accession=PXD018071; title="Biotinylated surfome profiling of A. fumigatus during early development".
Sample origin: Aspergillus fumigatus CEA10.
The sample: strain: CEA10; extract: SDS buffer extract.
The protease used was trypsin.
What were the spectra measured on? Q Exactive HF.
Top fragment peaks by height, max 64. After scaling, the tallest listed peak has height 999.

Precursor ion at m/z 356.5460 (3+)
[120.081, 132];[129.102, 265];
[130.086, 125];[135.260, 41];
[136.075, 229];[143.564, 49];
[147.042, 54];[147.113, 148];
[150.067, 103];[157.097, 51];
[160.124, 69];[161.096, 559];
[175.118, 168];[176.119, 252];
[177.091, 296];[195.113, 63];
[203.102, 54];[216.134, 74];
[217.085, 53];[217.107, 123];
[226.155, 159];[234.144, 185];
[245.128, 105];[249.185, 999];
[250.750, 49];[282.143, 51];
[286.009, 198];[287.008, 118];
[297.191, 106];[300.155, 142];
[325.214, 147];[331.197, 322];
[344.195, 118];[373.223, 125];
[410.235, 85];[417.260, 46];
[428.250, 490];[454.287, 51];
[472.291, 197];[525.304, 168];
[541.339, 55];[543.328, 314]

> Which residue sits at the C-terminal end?
Lysine, i.e. K.

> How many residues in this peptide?
The peptide has 10 residues.

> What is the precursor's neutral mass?
M = (m/z − 1.00728) × 3 = 1066.616 Da.

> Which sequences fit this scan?
KPFVAPPPSK
Probability: 99%
Other possibilities: n/a

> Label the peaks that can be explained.
120.081	imm F
129.102	y1-H2O
130.086	y1-NH3
147.113	y1
157.097	y3-H2O++
216.134	y2-H2O
226.155	b2
234.144	y2
282.143	internal-PPS
331.197	y3
344.195	internal-PFV
373.223	b3
410.235	y4-H2O
428.250	y4
472.291	b4
525.304	y5
543.328	b5